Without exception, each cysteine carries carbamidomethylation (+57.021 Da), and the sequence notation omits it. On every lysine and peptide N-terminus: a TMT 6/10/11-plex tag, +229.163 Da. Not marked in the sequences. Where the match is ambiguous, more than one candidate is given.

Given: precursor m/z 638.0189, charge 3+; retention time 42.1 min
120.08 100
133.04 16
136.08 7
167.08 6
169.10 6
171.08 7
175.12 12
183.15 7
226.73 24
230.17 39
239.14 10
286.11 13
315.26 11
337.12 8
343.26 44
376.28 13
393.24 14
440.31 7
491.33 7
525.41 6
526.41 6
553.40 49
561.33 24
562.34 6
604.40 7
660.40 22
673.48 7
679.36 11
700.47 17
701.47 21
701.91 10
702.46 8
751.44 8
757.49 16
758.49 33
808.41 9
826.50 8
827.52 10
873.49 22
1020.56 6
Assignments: immonium F 120.08; immonium Y 136.08; y1 175.12; tag ion 230.17; b1 393.24; b3 561.33; b3 isotope 562.34; b4 660.40; y5 679.36; y6 808.41
Ranked matches:
* YPAVPSFLEYVQNR | 90%
Modified residues: only the fixed ones
Chemical formula: C87[13C]4H135N20[15N]O24
Mass error: +13.3 ppm
Intensity explained: 37%
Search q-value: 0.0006
Order not fixed by the main ion series: P2-A3, P5-L8, Y10-N13

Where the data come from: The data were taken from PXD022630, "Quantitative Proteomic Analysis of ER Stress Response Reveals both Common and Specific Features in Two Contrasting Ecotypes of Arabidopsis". Taxon: Arabidopsis thaliana. Conditions of this sample: material: whole seedlings. Enzyme used for proteolysis: trypsin. Peptides were fragmented with HCD and the spectra were recorded on Q Exactive.